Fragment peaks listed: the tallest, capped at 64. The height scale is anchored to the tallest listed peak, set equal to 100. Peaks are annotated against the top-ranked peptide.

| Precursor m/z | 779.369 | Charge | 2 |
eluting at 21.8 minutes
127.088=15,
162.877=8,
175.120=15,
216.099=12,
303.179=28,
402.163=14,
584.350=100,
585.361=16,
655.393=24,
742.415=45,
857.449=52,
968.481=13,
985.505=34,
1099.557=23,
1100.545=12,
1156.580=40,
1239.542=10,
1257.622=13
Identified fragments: y1 +R (175.120) | y2 +Q (303.179) | y5 +PAI (584.350) | y6 +A (655.393) | y7 +S (742.415) | y8 +D (857.449) | y9 +Q (985.505) | y10 +N (1099.557) | y11 +G (1156.580) | y12 +T (1257.622) | b4 (402.163) | y9-NH3 (968.481) | internal NT (216.099)
Best match: ADNTGNQDSAPAIQR (confidence 0.99)
Elemental formula: C61H100N22O26
Calculated mass: 1556.7179 Da
Cleavages seen: 10 of 14
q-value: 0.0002
From protein: DNA, SC020 (AO090020000144, Q2U4Z2)
Neutral mass: 1556.723 Da

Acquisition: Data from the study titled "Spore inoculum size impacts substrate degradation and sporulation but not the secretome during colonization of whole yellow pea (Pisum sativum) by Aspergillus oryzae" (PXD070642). Species in the dataset: Lathyrus oleraceus and Aspergillus oryzae RIB40. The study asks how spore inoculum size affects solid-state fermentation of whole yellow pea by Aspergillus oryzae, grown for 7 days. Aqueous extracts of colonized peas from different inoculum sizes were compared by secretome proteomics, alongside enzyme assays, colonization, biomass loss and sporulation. Recorded for this sample: material: aqueous extract of colonized pea; time: 7 days; medium: whole yellow pea (solid-state fermentation). The protease here was trypsin. Instrument | Orbitrap Exploris 480.